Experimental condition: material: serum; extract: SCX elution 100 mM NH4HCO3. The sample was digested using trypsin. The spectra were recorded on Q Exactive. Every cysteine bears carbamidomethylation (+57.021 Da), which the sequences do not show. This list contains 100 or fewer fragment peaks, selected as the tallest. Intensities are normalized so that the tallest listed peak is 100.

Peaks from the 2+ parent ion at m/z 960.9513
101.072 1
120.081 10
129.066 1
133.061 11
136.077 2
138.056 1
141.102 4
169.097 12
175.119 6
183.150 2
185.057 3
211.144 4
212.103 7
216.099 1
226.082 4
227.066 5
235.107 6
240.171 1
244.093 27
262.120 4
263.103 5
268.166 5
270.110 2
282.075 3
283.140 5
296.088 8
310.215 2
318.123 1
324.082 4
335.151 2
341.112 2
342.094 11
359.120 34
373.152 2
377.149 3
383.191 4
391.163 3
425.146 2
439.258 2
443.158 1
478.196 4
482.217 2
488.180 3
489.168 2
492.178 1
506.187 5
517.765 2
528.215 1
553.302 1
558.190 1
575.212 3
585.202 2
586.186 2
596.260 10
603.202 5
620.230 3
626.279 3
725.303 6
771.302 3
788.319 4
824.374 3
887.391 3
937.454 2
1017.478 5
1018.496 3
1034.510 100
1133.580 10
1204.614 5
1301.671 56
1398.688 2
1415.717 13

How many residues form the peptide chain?
Length: 16 residues.

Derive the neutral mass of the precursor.
Take the m/z, subtract 1.00728, multiply what remains by 2, and you get 1919.888 Da.

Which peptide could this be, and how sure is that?
DQDFNPAVPLVENFCR (confidence 99%)

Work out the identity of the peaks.
  175.12 y1
  335.15 y2
  482.22 y3
  596.26 y4
  725.30 y5
  824.37 y6
  937.45 y7
  1034.51 y8
  517.77 y8 2+
  1133.58 y9
  1204.61 y10
  1301.67 y11
  1415.72 y12
  244.09 b2
  359.12 b3
  506.19 b4
  620.23 b5
  788.32 b7
  887.39 b8
  318.12 y2-NH3
  1017.48 y8-NH3
  1398.69 y12-NH3
  226.08 b2-H2O
  227.07 b2-NH3
  341.11 b3-H2O
  342.09 b3-NH3
  488.18 b4-H2O
  489.17 b4-NH3
  603.20 b5-NH3
  771.30 b7-NH3
  216.10 a2
  478.20 a4
  141.10 internal PA-CO
  169.10 internal PA
  183.15 internal PL-CO
  211.14 internal PL
  212.10 internal NP
  235.11 internal DF-CO
  262.12 internal FN
  263.10 internal DF
  268.17 internal PAV
  283.14 internal NPA
  310.22 internal VPL
  377.15 internal DFN
  391.16 internal QDF
  439.26 internal PLVE
  553.30 internal PLVEN
  101.07 immonium Q
  120.08 immonium F